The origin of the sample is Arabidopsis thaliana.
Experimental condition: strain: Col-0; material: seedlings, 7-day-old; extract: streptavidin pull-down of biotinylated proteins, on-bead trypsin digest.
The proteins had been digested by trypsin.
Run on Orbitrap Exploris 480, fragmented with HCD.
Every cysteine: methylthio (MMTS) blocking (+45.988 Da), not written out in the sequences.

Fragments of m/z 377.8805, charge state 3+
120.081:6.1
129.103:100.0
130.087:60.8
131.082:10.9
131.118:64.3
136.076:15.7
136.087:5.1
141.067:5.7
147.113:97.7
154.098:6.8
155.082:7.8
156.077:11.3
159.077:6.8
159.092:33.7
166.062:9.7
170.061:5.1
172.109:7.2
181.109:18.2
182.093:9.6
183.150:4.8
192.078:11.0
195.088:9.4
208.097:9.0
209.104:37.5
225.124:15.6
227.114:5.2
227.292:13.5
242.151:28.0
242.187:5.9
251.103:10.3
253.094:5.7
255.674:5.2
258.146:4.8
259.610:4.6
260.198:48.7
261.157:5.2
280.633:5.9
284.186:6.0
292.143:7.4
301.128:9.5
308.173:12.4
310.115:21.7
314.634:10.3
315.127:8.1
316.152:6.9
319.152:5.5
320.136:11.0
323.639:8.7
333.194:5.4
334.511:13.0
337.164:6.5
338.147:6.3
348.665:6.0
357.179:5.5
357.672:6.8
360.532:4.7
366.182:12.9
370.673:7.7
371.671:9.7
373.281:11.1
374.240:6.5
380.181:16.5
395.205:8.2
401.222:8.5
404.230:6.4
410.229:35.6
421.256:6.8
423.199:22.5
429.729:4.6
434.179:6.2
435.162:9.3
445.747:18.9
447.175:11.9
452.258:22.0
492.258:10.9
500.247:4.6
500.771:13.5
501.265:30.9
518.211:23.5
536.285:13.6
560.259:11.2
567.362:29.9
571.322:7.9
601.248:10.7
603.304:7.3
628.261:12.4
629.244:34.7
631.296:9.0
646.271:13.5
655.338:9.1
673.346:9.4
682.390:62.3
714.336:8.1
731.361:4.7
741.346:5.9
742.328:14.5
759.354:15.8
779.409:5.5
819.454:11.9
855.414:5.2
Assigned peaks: 147.113 (y(1)) | 260.198 (y(2)) | 373.281 (y(3)) | 255.674 (y(4)^2) | 567.362 (y(5)) | 284.186 (y(5)^2) | 682.390 (y(6)) | 819.454 (y(7)) | 410.229 (y(7)^2) | 445.747 (y(8)^2) | 242.151 (b(2)) | 759.354 (b(7)) | 380.181 (b(7)^2) | 129.103 (y(1)-18) | 130.087 (y(1)-17) | 242.187 (y(2)-18) | 501.265 (y(9)-17^2) | 225.124 (b(2)-17) | 741.346 (b(7)-18) | 742.328 (b(7)-17) | 371.671 (b(7)-17^2) | 855.414 (b(8)-17) | 731.361 (a(7)) | 308.173 (int(GHI)) | 310.115 (int(HN[Deamidated]G)) | 337.164 (int(QAH)) | 421.256 (int(GHIL)) | 423.199 (int(N[Deamidated]GHI)) | 447.175 (int(HN[Deamidated]GH))
Peptide: LQAHN[Deamidated]GHILK (prob. 99%)
Mods: deamidation on N5
Molecular formula: C50H82N16O14
Calculated monoisotopic mass: 1130.6196 Da
Precursor mass error: +0.0 ppm
Bond coverage: 8 of 9
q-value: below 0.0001